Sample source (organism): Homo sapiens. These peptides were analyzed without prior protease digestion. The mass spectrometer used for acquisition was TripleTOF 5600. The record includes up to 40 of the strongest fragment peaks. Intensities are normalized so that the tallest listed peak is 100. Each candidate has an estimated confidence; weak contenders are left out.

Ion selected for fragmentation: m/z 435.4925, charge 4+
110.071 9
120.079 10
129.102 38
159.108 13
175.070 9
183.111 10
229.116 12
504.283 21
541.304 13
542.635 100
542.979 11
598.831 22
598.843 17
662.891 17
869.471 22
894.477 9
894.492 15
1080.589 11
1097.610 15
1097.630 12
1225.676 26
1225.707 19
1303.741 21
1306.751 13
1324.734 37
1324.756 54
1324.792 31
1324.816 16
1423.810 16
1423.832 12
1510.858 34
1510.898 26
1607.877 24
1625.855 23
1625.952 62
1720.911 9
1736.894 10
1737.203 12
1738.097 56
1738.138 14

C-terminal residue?
Valine (V).

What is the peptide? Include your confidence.
IDSVKVWPRRPTGEV
Probability correct: 99%
Runners-up: -

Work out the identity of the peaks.
229.12 [b2], 504.28 [y13^3], 541.30 [b9^2], 542.64 [y14^3], 542.98 [y14^3 13C], 598.83 [y10^2], 662.89 [y11^2], 894.48 [y8-17], 1080.59 [y9-17], 1097.61 [y9], 1306.75 [y11-18], 1324.76 [y11], 1423.81 [y12], 1510.86 [y13], 1607.88 [y14-18], 1625.86 [y14]

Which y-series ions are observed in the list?
y9, y10, y11, y12, y13 and y14.